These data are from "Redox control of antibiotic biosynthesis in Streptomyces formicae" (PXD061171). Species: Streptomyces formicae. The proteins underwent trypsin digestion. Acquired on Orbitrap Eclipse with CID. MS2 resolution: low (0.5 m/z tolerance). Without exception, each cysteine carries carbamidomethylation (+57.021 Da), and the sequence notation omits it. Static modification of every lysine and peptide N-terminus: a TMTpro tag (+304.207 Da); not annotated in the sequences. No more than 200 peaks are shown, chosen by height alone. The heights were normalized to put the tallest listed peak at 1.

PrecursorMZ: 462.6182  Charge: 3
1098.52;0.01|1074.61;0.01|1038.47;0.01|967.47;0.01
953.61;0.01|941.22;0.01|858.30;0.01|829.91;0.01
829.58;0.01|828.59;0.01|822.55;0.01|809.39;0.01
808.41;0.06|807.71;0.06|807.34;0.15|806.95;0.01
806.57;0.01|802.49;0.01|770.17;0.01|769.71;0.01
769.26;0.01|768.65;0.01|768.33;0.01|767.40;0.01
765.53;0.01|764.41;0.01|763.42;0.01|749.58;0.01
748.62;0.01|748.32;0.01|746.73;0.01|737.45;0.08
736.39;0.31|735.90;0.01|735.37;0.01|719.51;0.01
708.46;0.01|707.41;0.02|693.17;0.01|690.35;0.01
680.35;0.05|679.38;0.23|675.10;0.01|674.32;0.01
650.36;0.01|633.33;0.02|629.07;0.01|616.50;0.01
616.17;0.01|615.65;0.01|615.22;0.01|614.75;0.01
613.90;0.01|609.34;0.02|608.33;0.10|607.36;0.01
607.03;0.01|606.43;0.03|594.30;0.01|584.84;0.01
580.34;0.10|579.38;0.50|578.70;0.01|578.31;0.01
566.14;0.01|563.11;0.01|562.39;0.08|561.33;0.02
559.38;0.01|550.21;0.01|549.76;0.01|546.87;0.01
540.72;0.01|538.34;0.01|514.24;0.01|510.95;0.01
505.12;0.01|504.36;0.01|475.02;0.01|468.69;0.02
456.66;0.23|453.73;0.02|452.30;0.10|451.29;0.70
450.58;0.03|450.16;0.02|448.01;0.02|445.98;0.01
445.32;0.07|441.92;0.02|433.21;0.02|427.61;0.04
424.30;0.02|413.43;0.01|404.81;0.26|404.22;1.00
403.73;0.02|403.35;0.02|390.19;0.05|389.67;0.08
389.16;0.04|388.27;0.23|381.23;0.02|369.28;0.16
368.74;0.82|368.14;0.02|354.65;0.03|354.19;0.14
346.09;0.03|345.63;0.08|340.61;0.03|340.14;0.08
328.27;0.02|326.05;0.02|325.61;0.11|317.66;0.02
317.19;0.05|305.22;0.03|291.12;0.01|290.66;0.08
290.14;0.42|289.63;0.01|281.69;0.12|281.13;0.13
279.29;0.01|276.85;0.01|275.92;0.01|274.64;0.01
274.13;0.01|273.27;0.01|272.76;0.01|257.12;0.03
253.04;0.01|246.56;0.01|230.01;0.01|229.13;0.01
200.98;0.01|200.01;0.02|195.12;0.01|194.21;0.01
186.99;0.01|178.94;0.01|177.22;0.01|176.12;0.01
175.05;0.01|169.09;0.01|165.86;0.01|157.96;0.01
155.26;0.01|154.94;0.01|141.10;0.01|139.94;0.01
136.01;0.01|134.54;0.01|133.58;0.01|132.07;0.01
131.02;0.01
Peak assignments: 290.14 -> y2^2 | 325.61 -> y3^2 | 340.14 -> b4^2 | 354.19 -> y4^2 | 368.74 -> b5^2 | 389.67 -> y5^2 | 404.22 -> b6^2 | 451.29 -> y1 | 452.30 -> y1 iso1 | 456.66 -> precursor-H2O^3 | 562.39 -> y2-NH3 | 579.38 -> y2 | 608.33 -> b3 | 609.34 -> b3 iso1 | 633.33 -> y3-NH3 | 679.38 -> b4 | 680.35 -> b4 iso1 | 707.41 -> y4 | 708.46 -> y4 iso1 | 736.39 -> b5 | 737.45 -> b5 iso1 | 807.34 -> b6
Proposed peptide: GVFAGAQK
Confidence in the match: 0.99
Other candidates: none in contention
Modifications: only the fixed ones | Elemental formula: C51[13C]14H106N12[15N]4O16 | Theoretical neutral mass: 1384.8324 Da | Mass error: +0.3 ppm | Share of listed intensity explained: 67% | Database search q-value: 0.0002 | Species: Streptomyces formicae